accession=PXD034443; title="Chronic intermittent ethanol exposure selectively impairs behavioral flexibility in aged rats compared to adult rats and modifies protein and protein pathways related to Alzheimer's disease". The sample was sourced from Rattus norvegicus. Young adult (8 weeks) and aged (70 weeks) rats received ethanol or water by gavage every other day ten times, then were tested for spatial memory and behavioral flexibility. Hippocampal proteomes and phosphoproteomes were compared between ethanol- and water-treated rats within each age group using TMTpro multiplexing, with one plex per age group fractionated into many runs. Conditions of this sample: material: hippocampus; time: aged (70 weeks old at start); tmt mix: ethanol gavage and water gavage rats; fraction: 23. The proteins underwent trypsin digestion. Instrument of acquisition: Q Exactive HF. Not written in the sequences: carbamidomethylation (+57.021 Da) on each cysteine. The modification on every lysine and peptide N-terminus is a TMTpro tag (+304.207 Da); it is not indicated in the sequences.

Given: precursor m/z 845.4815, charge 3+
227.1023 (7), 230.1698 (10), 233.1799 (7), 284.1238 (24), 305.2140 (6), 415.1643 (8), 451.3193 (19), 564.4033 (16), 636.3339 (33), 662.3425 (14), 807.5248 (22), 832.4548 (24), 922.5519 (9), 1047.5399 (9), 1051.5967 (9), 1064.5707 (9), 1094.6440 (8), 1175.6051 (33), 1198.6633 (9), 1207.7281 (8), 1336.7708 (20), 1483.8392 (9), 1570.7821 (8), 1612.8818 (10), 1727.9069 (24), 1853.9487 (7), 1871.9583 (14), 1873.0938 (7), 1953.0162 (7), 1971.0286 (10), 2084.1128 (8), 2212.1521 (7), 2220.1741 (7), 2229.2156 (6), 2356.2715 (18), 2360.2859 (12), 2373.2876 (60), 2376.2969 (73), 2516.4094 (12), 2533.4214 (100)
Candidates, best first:
#1 NQDKLEFEDGSVLK (very strong, 99%)
Mods: only the fixed ones
Intensity explained: 33%
Bond coverage: 10 of 13
Termini: one end was not made by the enzyme
Fragment annotation: 305.2140 -> cleaved tag; 451.3193 -> y1; 564.4033 -> y2; 662.3425 -> b3; 807.5248 -> y5; 922.5519 -> y6; 1051.5967 -> y7; 1094.6440 -> b4; 1198.6633 -> y8; 1207.7281 -> b5; 1336.7708 -> b6; 1483.8392 -> b7; 1612.8818 -> b8; 1727.9069 -> b9; 1853.9487 -> b11-H2O; 1871.9583 -> b11; 1873.0938 -> y11; 1953.0162 -> b12-H2O; 1971.0286 -> b12; 2084.1128 -> b13